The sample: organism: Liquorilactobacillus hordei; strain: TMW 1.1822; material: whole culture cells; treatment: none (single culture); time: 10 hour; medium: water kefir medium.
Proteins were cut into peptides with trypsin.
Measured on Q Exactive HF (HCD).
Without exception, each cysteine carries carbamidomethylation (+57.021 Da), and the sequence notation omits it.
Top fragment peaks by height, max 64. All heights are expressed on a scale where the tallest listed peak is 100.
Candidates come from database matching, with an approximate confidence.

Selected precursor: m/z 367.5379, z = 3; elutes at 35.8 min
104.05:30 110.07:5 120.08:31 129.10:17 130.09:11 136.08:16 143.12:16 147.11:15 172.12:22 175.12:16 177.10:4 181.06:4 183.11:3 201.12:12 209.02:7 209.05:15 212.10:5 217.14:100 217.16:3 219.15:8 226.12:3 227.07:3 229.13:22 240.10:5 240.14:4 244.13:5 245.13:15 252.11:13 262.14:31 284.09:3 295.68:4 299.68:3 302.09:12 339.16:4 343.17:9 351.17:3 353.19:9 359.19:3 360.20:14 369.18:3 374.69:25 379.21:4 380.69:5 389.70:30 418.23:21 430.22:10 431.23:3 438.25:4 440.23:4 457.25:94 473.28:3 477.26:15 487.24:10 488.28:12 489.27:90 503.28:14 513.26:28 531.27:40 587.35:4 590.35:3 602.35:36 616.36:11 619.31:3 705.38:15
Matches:
* RMAATIPNAR	secure, 99%
Modified residues: none; Formula: C45H81N17O13S; Precursor mass error: -0.2 ppm; Share of listed intensity explained: 30%; Bond coverage: 6 of 9; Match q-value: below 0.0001; Neutral mass: 1099.592 Da
Assignments: 457.25 y4, 531.27 b5, 104.05 immonium M, 513.26 b5-H2O, 229.13 y4(2+), 175.12 y1, 360.20 y3, 503.28 a5, 430.22 b4, 343.17 y3-NH3, 244.13 AAT internal, 440.23 y4-NH3, 226.12 AAT-H2O internal, 359.19 b3